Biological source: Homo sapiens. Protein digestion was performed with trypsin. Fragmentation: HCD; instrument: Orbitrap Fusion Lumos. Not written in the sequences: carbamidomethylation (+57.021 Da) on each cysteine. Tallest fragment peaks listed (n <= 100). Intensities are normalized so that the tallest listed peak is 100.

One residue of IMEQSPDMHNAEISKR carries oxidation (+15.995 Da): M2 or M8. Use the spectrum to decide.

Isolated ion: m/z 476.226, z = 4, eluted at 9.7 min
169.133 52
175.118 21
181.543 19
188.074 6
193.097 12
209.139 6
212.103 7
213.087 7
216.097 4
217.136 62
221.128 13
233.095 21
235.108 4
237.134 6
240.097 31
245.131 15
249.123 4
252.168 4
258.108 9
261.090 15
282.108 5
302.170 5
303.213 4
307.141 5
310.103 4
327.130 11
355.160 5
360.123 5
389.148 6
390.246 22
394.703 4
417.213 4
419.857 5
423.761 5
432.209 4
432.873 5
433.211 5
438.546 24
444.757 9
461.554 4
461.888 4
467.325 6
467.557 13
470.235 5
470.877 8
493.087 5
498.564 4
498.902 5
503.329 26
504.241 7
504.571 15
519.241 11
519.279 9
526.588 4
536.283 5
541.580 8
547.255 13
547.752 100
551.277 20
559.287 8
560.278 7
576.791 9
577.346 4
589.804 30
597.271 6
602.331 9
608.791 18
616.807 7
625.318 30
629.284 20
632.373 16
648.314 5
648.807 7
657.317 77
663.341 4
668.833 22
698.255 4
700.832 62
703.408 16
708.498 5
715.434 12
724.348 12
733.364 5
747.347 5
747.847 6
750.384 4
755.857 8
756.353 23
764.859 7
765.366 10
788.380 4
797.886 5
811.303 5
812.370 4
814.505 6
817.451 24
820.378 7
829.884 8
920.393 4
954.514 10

A fit to y11+++ at 438.546, y11++ at 657.317 and y12++ at 700.832 is obtained with M8 and not with M2. The site turns out to be M8: IMEQSPDM(ox)HNAEISKR.

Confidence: 99%
Ion assignments: 175.118 is y1+, 217.136 is a2+, 245.131 is b2+, 252.168 is y4++, 303.213 is y2+, 360.123 is int. PDM(ox), 389.148 is int. MEQ, 390.246 is y3+, 438.546 is y11+++, 467.557 is y12+++, 503.329 is y4+, 519.279 is y9-CH4SO++, 551.277 is y9++, 576.791 is y10-CH4SO++, 608.791 is y10++, 625.318 is y11-CH4SO++, 632.373 is y5+, 648.314 is y11-H2O++, 648.807 is y11-NH3++, 657.317 is y11++, 668.833 is y12-CH4SO++, 700.832 is y12++, 703.408 is y6+, 755.857 is y13-H2O++, 756.353 is y13-NH3++, 764.859 is y13++, 765.366 is y13++ M+1, 817.451 is y7+, 820.378 is y14-H2O++, 954.514 is y8+